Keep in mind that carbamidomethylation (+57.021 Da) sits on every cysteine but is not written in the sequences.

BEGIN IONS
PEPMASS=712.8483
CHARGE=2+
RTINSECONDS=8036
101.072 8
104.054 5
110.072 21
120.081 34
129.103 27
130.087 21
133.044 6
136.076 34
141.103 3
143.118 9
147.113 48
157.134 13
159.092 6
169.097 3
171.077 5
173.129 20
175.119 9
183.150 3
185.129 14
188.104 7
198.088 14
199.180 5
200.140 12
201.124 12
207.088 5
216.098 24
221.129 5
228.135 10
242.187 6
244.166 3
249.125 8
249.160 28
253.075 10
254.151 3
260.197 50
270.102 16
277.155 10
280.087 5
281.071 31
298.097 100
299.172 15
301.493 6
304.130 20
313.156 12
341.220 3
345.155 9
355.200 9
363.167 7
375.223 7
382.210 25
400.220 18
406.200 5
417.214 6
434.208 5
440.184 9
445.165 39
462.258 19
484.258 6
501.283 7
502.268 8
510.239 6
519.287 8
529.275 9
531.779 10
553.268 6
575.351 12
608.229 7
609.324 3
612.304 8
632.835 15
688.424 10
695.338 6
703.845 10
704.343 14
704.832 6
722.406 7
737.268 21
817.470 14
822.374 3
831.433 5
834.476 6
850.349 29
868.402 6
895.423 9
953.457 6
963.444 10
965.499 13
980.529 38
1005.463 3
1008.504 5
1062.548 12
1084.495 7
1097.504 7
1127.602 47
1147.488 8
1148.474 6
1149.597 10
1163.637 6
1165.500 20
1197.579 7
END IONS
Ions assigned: 110.072 [immonium H], 120.081 [immonium F], 129.103 [y1-H2O], 130.087 [y1-NH3], 133.044 [a1], 136.076 [immonium Y], 147.113 [y1], 173.129 [int LS-CO], 201.124 [int LS], 242.187 [y2-H2O], 260.197 [y2], 270.102 [a2], 280.087 [b2-H2O], 298.097 [b2], 375.223 [y3], 406.200 [int YEI], 440.184 [int FYE], 445.165 [b3], 462.258 [y4], 553.268 [int FYEI], 608.229 [b4], 632.835 [y10^2], 688.424 [y6], 703.845 [precursor-H2O^2], 704.343 [precursor-NH3^2], 737.268 [b5], 817.470 [y7], 850.349 [b6], 963.444 [b7], 980.529 [y8], 1127.602 [y9], 1147.488 [b9-H2O], 1165.500 [b9]
Ranking:
* CHFYEILSDIK (99%)
Mods: only the fixed ones; Chemical formula: C65H97N15O19S; Calculated monoisotopic mass: 1423.6806 Da; Mass error: +1.0 ppm; Intensity explained: 55%; Protein's organism: Gallus gallus; Neutral mass: 1423.682 Da
Looks chimeric with: YISPDQLADLYK (2+), giving 277.155 [b2], 609.324 [y5], 722.406 [y6], 965.499 [y8], 1062.548 [y9]

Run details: A survey of the proteomes of about 100 taxonomically diverse organisms from all kingdoms of life (bacteria, archaea, protists, fungi, plants, animals), measured with one standardized workflow using a microstructured chromatography column. Eukaryotic digests were split into 8 high-pH reversed-phase fractions, while prokaryotes were measured as single runs. The data are used to compare proteome composition across species and to train peptide property prediction. For digestion, trypsin was used. Note that the data were acquired on Q Exactive with HCD fragmentation.